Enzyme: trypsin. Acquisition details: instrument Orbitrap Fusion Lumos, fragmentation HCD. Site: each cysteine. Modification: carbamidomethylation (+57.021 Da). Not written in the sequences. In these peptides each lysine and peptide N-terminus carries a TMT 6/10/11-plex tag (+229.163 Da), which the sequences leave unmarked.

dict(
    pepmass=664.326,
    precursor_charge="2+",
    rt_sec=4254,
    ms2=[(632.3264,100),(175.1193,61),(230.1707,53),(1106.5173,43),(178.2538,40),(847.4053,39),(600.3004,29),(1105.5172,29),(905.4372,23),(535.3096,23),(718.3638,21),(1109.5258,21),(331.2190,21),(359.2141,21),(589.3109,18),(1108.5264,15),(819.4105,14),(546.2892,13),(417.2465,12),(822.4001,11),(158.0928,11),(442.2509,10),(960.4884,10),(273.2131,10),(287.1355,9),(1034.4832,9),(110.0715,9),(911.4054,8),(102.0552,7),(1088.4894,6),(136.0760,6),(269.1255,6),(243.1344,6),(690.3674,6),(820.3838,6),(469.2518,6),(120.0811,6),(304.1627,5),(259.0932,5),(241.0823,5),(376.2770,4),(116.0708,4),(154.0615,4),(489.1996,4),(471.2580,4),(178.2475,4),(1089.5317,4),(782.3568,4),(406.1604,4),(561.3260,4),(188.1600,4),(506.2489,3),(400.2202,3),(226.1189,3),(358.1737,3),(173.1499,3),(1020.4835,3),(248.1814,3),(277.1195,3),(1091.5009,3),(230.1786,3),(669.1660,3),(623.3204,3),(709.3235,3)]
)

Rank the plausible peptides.
- EM[Oxidation]FEELER | confident

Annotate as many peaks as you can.
102.0552 [imm E], 120.0811 [imm F], 158.0928 [y1-NH3], 175.1193 [y1], 230.1707 [intact tag], 287.1355 [y2-NH3], 304.1627 [y2], 331.2190 [a1], 359.2141 [b1], 400.2202 [y3-NH3], 406.1604 [internal-FEE], 417.2465 [y3], 442.2509 [b2-CH4SO], 506.2489 [b2], 546.2892 [y4], 632.3264 [precursor-CH4SO++], 718.3638 [b4-CH4SO], 782.3568 [b4], 822.4001 [y6], 847.4053 [b5-CH4SO], 905.4372 [y7-CH4SO], 911.4054 [b5], 960.4884 [b6-CH4SO], 1089.5317 [b7-CH4SO]

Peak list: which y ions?
y1, y2, y3, y4 and y6.

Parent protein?
Uncharacterized protein (Dhaf_2898, B8FYJ8), residues 61 to 68.

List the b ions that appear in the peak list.
b1, b2, b4 and b5.

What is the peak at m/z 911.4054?
That's b5 at m/z 911.4054, in other words the first 5 residues (EMFEE), charge 1+.